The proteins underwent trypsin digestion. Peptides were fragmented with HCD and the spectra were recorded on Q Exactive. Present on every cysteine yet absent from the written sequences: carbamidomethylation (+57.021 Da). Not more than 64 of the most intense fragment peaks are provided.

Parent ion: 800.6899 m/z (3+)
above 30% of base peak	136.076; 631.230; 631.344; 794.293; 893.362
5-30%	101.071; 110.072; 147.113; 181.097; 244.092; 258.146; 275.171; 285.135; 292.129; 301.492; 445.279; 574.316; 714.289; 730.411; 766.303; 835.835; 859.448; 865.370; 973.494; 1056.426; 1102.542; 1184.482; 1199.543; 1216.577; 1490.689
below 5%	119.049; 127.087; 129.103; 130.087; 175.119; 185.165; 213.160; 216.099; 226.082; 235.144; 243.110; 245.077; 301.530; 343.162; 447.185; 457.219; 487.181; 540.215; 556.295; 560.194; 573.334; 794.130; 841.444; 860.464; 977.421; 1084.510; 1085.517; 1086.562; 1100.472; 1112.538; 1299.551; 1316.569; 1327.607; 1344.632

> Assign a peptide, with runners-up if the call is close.
HFDCAYVYQNENEVGEGIQK
Confidence: confident, 99%

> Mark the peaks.
147.113: y1; 275.171: y2; 445.279: y4; 574.316: y5; 631.344: y6; 730.411: y7; 859.448: y8; 973.494: y9; 1102.542: y10; 1216.577: y11; 1344.632: y12; 285.135: b2; 560.194: b4; 631.230: b5; 794.293: b6; 893.362: b7; 447.185: b7++; 1056.426: b8; 1184.482: b9; 714.289: b11++; 835.835: b13++; 129.103: y1-H2O; 130.087: y1-NH3; 258.146: y2-NH3; 841.444: y8-H2O; 1085.517: y10-NH3; 1199.543: y11-NH3; 1327.607: y12-NH3; 1490.689: y13-NH3; 766.303: a6; 865.370: a7; 216.099: int NE-CO; 226.082: int NE-H2O; 243.110: int QN; 244.092: int NE; 292.129: int YQ; 343.162: int NEV; 487.181: int NENE; 101.071: Q immonium; 110.072: H immonium; 136.076: Y immonium

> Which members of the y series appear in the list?
y1, y2, y4, y5, y6, y7, y8, y9, y10, y11 and y12.

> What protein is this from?
aldose reductase (AKR1B1, A0A8V0YJV4, Gallus gallus), residues 168 to 187.